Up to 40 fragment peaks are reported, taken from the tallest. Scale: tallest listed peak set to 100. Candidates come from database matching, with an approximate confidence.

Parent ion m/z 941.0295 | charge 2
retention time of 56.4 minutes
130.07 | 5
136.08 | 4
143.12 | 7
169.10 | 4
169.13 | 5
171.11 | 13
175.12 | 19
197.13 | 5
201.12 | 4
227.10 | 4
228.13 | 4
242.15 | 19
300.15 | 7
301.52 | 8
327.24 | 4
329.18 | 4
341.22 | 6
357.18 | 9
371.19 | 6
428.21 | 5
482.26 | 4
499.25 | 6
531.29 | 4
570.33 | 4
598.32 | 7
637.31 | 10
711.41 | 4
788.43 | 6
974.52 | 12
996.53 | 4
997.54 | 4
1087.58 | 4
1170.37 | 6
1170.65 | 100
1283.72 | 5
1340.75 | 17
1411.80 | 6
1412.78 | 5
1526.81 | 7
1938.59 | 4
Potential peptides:
1) VAALDAGLPVSVTGVQIDR (0.99)
Modified residues: none
Elemental formula: C82H141N23O27
Theoretical neutral mass: 1880.0367 Da
Error: +4.1 ppm
Matched intensity: 77%
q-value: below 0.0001
Observed mass: 1880.044 Da
Residues whose order the peaks leave open: V1-A2, P9-V10, S11-V12, T13-V15, Q16-D18
Annotated peaks:
- 143.12: a(2)
- 169.13: internal PV-28
- 171.11: b(2)
- 175.12: y(1)
- 197.13: internal PV
- 201.12: internal VT
- 228.13: internal VQ
- 242.15: b(3)
- 300.15: internal ALD
- 341.22: internal VQI
- 357.18: internal QID
- 371.19: internal AALD
- 531.29: y(4)
- 570.33: a(7)
- 598.32: b(7)
- 711.41: b(8)
- 788.43: y(7)
- 974.52: y(9)
- 1170.65: y(11)
- 1283.72: y(12)
- 1340.75: y(13)
- 1411.80: y(14)
- 1526.81: y(15)

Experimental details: The sample material stems from Streptomyces peucetius subsp. caesius. Enzyme: trypsin. Recorded with HCD fragmentation (instrument: Q Exactive HF).